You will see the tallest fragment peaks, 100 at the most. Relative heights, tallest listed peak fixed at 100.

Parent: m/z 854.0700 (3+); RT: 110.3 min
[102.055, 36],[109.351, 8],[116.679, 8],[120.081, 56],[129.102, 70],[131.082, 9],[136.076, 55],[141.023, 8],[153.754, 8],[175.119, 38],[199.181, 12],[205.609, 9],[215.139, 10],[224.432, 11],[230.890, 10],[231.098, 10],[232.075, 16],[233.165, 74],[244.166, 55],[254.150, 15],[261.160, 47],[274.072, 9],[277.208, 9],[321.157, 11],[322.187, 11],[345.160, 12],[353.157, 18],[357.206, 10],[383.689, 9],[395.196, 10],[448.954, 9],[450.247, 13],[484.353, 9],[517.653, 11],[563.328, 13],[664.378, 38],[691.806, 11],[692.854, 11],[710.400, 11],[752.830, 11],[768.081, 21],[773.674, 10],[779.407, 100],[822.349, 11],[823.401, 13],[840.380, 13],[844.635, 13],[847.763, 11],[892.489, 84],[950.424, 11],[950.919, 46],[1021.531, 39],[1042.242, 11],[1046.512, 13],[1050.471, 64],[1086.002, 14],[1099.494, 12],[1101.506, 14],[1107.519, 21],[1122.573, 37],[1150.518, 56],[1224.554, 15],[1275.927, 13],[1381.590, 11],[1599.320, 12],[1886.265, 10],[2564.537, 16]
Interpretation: LFEYRNQGDEEGTEIDTLQFR, 99%
Elemental formula: C111H166N30O40; Monoisotopic mass: 2559.1878 Da; From protein: DNA-directed RNA polymerases I and III subunit RPAC1 (POLR1C, O15160); Residues: 121-141; Protein's organism: Homo sapiens; Measured neutral mass: 2559.188 Da
Annotated peaks:
779.407,y(6)
892.489,y(7)
233.165,a(2)
1150.518,y(19)++
120.081,immonium F
136.076,immonium Y
261.160,b(2)
1021.531,y(8)
664.378,y(5)
175.119,y(1)
1122.573,y(9)
102.055,immonium E
1086.002,y(18)++
563.328,y(4)
823.401,b(6)
450.247,y(3)
1381.590,b(11)
322.187,y(2)
231.098,int TE
215.139,int TL

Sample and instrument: Organism(s): Homo sapiens. Proteolytic enzyme: trypsin. The fragments were produced by HCD.